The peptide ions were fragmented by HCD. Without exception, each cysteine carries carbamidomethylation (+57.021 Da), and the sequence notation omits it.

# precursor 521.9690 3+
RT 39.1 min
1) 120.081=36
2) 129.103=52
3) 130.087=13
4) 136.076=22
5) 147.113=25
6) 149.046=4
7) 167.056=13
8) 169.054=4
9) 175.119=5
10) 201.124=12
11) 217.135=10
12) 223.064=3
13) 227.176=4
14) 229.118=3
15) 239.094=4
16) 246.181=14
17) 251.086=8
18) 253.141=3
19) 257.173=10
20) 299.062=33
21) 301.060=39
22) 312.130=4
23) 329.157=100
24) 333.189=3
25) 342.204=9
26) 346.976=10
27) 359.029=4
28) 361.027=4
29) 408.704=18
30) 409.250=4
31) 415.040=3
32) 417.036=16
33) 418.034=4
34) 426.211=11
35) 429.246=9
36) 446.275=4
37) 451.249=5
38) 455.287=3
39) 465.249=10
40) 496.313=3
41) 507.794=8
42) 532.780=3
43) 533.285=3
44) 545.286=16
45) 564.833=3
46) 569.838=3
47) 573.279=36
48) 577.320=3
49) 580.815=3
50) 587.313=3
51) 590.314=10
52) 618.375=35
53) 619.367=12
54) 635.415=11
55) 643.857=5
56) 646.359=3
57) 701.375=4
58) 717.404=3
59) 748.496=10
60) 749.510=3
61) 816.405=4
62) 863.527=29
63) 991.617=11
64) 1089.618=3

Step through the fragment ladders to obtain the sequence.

Precursor m/z = 521.9690, charge = 3+, neutral mass = 1562.885 Da.

With water plus a proton (19.018) as the starting point, the y ladder from the C-terminus reads:
y1 147.113: +128.095 = K
y2 246.181: +99.068 = V
y3 409.250: +163.069 = Y
y5 635.415: +226.165 = maybe L/I + L/I
y6 748.496: +113.081 = L/I
y7 863.527: +115.031 = D
y8 991.617: +128.090 = K
Step from the final y ion to the whole peptide (MH+): 572.28 = an unassigned stretch

In the b series, reading runs from the N-terminus and begins at a proton (1.007):
b? 329.157: +328.150 = an unassigned stretch
b? 426.211: +97.054 = P
b? 573.279: +147.068 = F
b? 701.375: +128.096 = K
b? 816.405: +115.030 = D

That gives [328.150 Da]PFKDL[226.165 Da]YVK; these steps do not settle the rest. Mass does not tell L from I, so L stands for either.

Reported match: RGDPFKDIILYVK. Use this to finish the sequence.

328.150: RGD, 328.150 by calculation
226.165: IL, 226.168 by calculation
Its calculated mass is 1562.882 Da, and the precursor gives 1562.885.

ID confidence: almost certain
Annotation: {"120.081": "F immonium", "129.103": "y1-H2O", "130.087": "y1-NH3", "136.076": "Y immonium", "147.113": "y1", "201.124": "internal-DI-CO", "227.176": "internal-II", "229.118": "internal-DI", "246.181": "y2", "312.130": "b3-NH3", "329.157": "b3", "342.204": "internal-DII", "408.704": "b7²⁺", "409.250": "y3", "426.211": "b4", "455.287": "internal-DIIL", "465.249": "b8²⁺", "496.313": "y8²⁺", "545.286": "a5", "573.279": "b5", "618.375": "y10²⁺", "635.415": "y5", "701.375": "b6", "748.496": "y6", "816.405": "b7", "863.527": "y7", "991.617": "y8"}